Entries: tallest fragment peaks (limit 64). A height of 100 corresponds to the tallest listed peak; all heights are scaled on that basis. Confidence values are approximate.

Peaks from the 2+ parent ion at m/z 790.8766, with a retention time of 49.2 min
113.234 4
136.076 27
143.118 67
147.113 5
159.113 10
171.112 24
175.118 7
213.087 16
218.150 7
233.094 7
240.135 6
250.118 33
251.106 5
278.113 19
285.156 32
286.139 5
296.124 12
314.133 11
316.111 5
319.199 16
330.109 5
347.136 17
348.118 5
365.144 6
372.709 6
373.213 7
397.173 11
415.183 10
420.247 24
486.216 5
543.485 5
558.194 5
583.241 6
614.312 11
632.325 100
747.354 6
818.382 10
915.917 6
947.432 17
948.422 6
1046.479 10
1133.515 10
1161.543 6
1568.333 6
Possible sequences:
  GINYSVEADPDTTAK - 99%
Molecular formula: C67H105N17O27 | Theoretical neutral mass: 1579.7366 Da | Matched intensity: 79% | Backbone bonds with an ion: 11 of 14 | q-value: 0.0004 | Protein match: Large ribosomal subunit protein uL22 (rpl22, A0A558GB36) | Location: 2-16 | Species: Haloferax volcanii | Precursor neutral mass: 1579.739 Da | Residues the ladder does not order: G1-I2, Y4-V6
Annotation: 136.076 -> immonium Y, 143.118 -> a(2), 147.113 -> y(1), 171.112 -> b(2), 213.087 -> DP internal, 218.150 -> y(2), 250.118 -> NY-CO internal, 278.113 -> NY internal, 285.156 -> b(3), 296.124 -> PDT-H2O internal, 314.133 -> PDT internal, 316.111 -> EAD internal, 319.199 -> y(3), 347.136 -> NYS-H2O internal, 365.144 -> NYS internal, 415.183 -> VEAD internal, 420.247 -> y(4), 614.312 -> y(6)-H2O, 632.325 -> y(6), 747.354 -> y(7), 818.382 -> y(8), 947.432 -> y(9), 1046.479 -> b(10)

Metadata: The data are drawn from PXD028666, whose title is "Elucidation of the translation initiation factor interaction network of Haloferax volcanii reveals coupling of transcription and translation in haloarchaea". The biological source of the sample is Haloferax volcanii. Conditions of this sample: material: cytoplasmic extract, nickel affinity eluate; extract: His6-tag co-affinity isolation, tryptic digest. Proteins were cut into peptides with trypsin. Mass spectrometer: LTQ Orbitrap Velos. Fragmentation method: HCD.